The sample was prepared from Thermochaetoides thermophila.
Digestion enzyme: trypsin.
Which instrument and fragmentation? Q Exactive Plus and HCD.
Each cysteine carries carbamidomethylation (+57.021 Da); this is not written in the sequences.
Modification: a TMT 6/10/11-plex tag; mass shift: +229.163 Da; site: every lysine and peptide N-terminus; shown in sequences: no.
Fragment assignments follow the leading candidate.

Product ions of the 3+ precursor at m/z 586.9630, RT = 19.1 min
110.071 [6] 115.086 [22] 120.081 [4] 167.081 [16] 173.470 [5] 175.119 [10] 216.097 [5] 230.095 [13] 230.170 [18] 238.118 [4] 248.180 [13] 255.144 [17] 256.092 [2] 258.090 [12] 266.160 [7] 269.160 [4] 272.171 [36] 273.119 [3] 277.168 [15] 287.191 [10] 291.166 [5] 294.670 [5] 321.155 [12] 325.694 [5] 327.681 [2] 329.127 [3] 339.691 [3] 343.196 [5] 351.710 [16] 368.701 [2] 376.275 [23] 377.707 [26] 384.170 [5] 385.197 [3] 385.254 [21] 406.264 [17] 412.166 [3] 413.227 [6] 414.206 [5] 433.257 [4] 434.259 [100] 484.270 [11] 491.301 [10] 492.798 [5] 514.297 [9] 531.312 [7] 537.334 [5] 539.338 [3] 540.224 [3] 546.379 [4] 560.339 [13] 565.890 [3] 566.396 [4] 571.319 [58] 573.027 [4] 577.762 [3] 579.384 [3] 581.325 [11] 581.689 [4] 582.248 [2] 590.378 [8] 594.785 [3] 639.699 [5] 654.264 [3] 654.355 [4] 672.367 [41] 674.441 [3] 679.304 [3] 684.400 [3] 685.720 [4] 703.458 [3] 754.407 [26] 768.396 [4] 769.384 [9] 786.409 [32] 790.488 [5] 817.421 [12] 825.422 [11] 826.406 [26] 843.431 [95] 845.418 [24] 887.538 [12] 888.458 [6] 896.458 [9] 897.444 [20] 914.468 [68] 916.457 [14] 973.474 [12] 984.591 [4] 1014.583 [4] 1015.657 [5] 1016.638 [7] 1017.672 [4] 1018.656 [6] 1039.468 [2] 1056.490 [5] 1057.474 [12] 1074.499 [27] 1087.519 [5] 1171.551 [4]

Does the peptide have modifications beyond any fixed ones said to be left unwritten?
No modifications to list.

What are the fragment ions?
* 175.119 = y1 +R
* 272.171 = y2 +P
* 385.254 = y3 +I
* 514.297 = y4 +E
* 571.319 = y5 +G
* 672.367 = y6 +T
* 786.409 = y7 +N
* 843.431 = y8 +G
* 914.468 = y9 +A
* 1074.499 = y10 +C
* 1171.551 = y11 +P
* 287.191 = b1 +G
* 434.259 = b2 +F
* 531.312 = b3 +P
* 845.418 = b6 +GPC
* 916.457 = b7 +A
* 973.474 = b8 +G
* 1087.519 = b9 +N
* 255.144 = y2-NH3
* 654.355 = y6-H2O
* 327.681 = y6-H2O++
* 768.396 = y7-H2O
* 769.384 = y7-NH3
* 385.197 = y7-NH3++
* 825.422 = y8-H2O
* 826.406 = y8-NH3
* 896.458 = y9-H2O
* 897.444 = y9-NH3
* 1056.490 = y10-H2O
* 1057.474 = y10-NH3
* 577.762 = y11-NH3++
* 406.264 = a2
* 817.421 = a6
* 888.458 = a7
* 216.097 = internal-NT
* 230.095 = internal-PC-CO
* 258.090 = internal-PC
* 273.119 = internal-GNT
* 329.127 = internal-PCA
* 412.166 = internal-PGPC
* 540.224 = internal-PGPCAG
* 120.081 = immonium F
* 230.170 = intact tag

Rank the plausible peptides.
GFPGPCAGNTGEIPR
Chance of being right: 0.99

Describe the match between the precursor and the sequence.
By calculation the m/z is 586.9647, which means an error of -2.9 ppm.

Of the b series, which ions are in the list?
b1, b2, b3, b6, b7, b8 and b9.